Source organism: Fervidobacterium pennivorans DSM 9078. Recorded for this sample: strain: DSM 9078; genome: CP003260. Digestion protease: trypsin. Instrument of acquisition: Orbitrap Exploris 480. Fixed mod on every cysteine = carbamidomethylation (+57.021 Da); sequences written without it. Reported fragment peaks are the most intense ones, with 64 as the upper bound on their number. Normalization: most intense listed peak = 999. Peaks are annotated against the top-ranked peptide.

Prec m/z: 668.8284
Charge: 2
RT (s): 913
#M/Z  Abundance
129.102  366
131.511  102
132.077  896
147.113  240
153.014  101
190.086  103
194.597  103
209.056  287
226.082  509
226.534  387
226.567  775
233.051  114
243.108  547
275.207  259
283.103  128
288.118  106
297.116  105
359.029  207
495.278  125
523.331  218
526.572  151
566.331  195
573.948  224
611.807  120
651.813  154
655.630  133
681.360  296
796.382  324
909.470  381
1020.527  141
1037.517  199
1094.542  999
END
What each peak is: y9 at 1094.542 | b2 at 243.108 | b2-17 at 226.082 | y7 at 909.470 | y1-18 at 129.102 | y6 at 796.382 | y5 at 681.360 | y2 at 275.207 | y1 at 147.113 | y8 at 1037.517 | y4 at 566.331 | b3-17 at 283.103 | y10^2 at 611.807
Peptide call: NQGQLDDYQKK
Posterior probability: 99%
Other contenders: none close
Modified residues: none; Chemical formula: C56H89N17O21; Monoisotopic mass: 1335.6419 Da; Cleavages seen: 9 of 10; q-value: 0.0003; Protein's organism: Fervidobacterium pennivorans; Precursor neutral mass: 1335.642 Da; Order not shown by the fragments: Y8-Q9